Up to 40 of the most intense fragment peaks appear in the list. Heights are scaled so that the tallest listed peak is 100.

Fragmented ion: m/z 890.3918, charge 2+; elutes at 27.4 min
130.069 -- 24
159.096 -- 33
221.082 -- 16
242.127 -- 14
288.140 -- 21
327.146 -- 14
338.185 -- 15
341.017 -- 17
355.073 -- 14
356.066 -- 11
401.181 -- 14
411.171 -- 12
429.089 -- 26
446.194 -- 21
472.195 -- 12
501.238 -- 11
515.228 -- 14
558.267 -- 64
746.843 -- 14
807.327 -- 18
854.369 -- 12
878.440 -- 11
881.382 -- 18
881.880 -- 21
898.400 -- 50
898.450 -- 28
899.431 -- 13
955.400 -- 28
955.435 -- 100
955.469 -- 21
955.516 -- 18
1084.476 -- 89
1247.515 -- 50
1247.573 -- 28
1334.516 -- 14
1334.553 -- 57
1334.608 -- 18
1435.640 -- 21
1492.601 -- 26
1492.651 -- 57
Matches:
- WTGTSYEGPGWGYYR, 0.99
PTMs: none
Chemical formula: C84H106N20O24
Monoisotopic mass: 1778.7689 Da
Error: +0.1 ppm
Cleavages seen: 8 of 14
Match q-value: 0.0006
From protein: Peptidase M60 domain-containing protein (X801_01847, A0A1S8X6G5)
Organism: Opisthorchis viverrini
Fragment annotation: {"b2": 288.140, "b3-H2O": 327.146, "y2": 338.185, "y3": 501.238, "b5-H2O": 515.228, "y4": 558.267, "b7-H2O": 807.327, "prec-H2O²⁺": 881.382, "prec-NH3²⁺": 881.880, "y8": 955.435, "y9": 1084.476, "y10": 1247.573, "y12": 1435.640, "y13": 1492.651}

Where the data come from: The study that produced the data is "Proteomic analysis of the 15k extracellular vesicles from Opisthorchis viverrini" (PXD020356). The sample comes from Opisthorchis viverrini. Sample conditions: material: extracellular vesicles pelleting at 15,000 g (microvesicles); extract: EV cargo (luminal) proteins. The protease used was trypsin. Tandem mass spectra were obtained on TripleTOF 6600.